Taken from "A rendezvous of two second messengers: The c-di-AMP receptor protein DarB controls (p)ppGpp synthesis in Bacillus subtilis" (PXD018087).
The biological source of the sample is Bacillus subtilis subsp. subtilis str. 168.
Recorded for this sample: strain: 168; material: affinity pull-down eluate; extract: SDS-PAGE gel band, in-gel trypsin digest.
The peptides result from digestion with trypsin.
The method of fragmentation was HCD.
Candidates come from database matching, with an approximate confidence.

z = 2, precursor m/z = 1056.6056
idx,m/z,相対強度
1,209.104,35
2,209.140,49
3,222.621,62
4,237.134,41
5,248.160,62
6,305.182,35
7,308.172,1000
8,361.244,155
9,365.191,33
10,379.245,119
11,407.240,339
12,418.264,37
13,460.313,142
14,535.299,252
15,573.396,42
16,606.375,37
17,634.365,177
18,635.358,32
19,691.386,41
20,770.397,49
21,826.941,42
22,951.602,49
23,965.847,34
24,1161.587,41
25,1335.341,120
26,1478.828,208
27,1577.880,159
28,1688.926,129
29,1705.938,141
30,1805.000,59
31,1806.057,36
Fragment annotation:
| m/z | ion |
|---|---|
| 248.160 | y2 |
| 361.244 | y3 |
| 460.313 | y4 |
| 573.396 | y5 |
| 951.602 | y8 |
| 1478.828 | y13 |
| 1577.880 | y14 |
| 1705.938 | y15 |
| 1805.000 | y16 |
| 308.172 | b3 |
| 407.240 | b4 |
| 535.299 | b5 |
| 634.365 | b6 |
| 691.386 | b7 |
| 1161.587 | b11 |
| 770.397 | b14^2 |
| 826.941 | b15^2 |
| 1688.926 | y15-NH3 |
| 379.245 | a4 |
| 606.375 | a6 |
| 209.104 | internal AH |
| 209.140 | internal HV-CO |
| 237.134 | internal HV |
| 365.191 | internal HVQ |
Interpretation: VAHVQVGNNLEH(cam)ALLVLTK
P(correct): 70%
Neutral mass: 2111.197 Da